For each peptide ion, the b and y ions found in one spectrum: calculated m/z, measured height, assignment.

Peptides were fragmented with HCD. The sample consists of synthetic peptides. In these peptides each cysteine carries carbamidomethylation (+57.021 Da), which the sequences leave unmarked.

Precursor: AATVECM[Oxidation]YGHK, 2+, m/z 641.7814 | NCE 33
143.081:33 "b2+"
147.113:12 "y1+"
244.129:63 "b3+"
284.172:16 "y2+"
341.193:19 "y3+"
343.198:5 "b4+"
406.165:2 "y6++"
470.686:13 "y7++"
472.240:2 "b5+"
504.257:15 "y4+"
520.220:18 "y8++"
570.744:29 "y9++"
606.263:9 "y10++"
651.292:13 "y5+"
811.323:47 "y6+"
940.365:100 "y7+"
1039.434:28 "y8+"
1140.481:16 "y9+"
1211.518:1 "y10+"

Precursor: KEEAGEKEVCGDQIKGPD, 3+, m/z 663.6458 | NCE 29
231.098:80 "y2+"
258.145:14 "b2+"
288.119:100 "y3+"
387.187:11 "b3+"
415.206:2 "y8++"
416.214:69 "y4+"
451.217:22 "b8++"
458.225:9 "b4+"
495.221:14 "y9++"
500.751:20 "b9++"
515.246:6 "b5+"
529.298:14 "y5+"
544.756:6 "y10++"
580.766:12 "b10++"
609.277:6 "y11++"
644.289:26 "b6+"
657.357:11 "y6+"
666.790:23 "b12++"
673.324:9 "y12++"
730.820:25 "b13++"
737.846:3 "y13++"
766.357:11 "y14++"
772.384:17 "y7+"
787.362:18 "b14++"
801.875:18 "y15++"
829.405:28 "y8+"
851.409:14 "b15++"
866.396:31 "y16++"
879.920:15 "b16++"
901.426:8 "b8+"
930.918:31 "y17++"
989.436:25 "y9+"
1000.495:8 "b9+"
1088.504:8 "y10+"
1217.547:5 "y11+"
1332.574:2 "b12+"

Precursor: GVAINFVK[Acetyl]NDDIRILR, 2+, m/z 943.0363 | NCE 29
157.097:3 "b2+"
175.119:56 "y1+"
228.134:41 "b3+"
288.203:6 "y2+"
341.218:5 "b4+"
401.287:7 "y3+"
602.330:5 "b6+"
670.472:100 "y5+"
701.398:6 "b7+"
715.909:7 "y11++"
772.931:22 "y12++"
785.499:50 "y6+"
829.473:7 "y13++"
864.991:13 "y14++"
1100.573:8 "b10+"
1184.675:13 "y9+"
1215.600:25 "b11+"
1710.954:17 "b15+"

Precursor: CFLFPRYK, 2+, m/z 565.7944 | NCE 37
147.113:58 "y1+"
308.106:52 "b2+"
310.176:6 "y2+"
421.190:29 "b3+"
563.330:74 "y4+"
710.398:73 "y5+"
821.413:5 "b6+"
823.482:100 "y6+"
970.551:12 "y7+"
984.476:6 "b7+"